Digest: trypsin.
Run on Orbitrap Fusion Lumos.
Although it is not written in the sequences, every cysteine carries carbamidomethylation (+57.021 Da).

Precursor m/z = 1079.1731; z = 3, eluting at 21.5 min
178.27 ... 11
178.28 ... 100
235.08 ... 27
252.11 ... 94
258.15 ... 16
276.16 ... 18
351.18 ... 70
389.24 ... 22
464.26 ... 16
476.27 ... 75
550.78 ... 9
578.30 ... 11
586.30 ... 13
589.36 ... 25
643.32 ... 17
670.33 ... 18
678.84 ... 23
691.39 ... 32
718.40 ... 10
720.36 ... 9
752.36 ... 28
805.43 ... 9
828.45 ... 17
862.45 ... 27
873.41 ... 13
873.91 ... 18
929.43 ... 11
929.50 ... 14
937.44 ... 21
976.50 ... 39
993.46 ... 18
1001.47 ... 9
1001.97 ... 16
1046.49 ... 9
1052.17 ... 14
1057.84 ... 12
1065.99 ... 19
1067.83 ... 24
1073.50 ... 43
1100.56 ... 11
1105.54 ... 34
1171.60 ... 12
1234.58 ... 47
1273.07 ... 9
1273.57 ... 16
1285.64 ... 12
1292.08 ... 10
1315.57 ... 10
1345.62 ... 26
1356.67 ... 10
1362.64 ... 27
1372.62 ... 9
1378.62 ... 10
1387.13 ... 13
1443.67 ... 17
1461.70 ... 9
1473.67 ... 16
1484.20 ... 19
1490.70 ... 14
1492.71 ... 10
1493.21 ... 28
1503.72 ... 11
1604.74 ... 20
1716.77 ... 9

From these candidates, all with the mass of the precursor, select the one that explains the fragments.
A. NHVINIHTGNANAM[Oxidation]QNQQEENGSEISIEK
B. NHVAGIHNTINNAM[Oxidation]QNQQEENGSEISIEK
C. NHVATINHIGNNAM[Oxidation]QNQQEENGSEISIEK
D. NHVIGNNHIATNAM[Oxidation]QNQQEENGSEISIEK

Candidate A. Matching b and y ions: 36 for A, 28 for B, 28 for C and 29 for D.

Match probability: 99%
Assignments: 235.08 [b2-NH3], 252.11 [b2], 258.15 [y2-H2O], 276.16 [y2], 351.18 [b3], 389.24 [y3], 464.26 [b4], 476.27 [y4], 550.78 [b10²⁺], 578.30 [b5], 586.30 [b11²⁺], 589.36 [y5], 643.32 [b12²⁺], 670.33 [b13-NH3²⁺], 678.84 [b13²⁺], 691.39 [b6], 718.40 [y6], 752.36 [b14²⁺], 805.43 [y7], 828.45 [b7], 862.45 [y8], 873.41 [b16²⁺], 873.91 [b16²⁺ iso1], 929.50 [b8], 937.44 [b17²⁺], 976.50 [y9], 1001.47 [b18²⁺], 1001.97 [b18²⁺ iso1], 1057.84 [p-CH4SO³⁺], 1065.99 [b19²⁺], 1073.50 [p-NH3³⁺], 1100.56 [b10], 1105.54 [y10], 1171.60 [b11], 1234.58 [y11], 1273.07 [y23²⁺], 1273.57 [y23²⁺ iso1], 1285.64 [b12], 1315.57 [b24-NH3²⁺], 1345.62 [y12-NH3], 1356.67 [b13], 1362.64 [y12], 1473.67 [y13-NH3], 1484.20 [y27-NH3²⁺], 1490.70 [y13], 1492.71 [y27²⁺], 1493.21 [y27²⁺ iso1], 1503.72 [b14], 1604.74 [y14]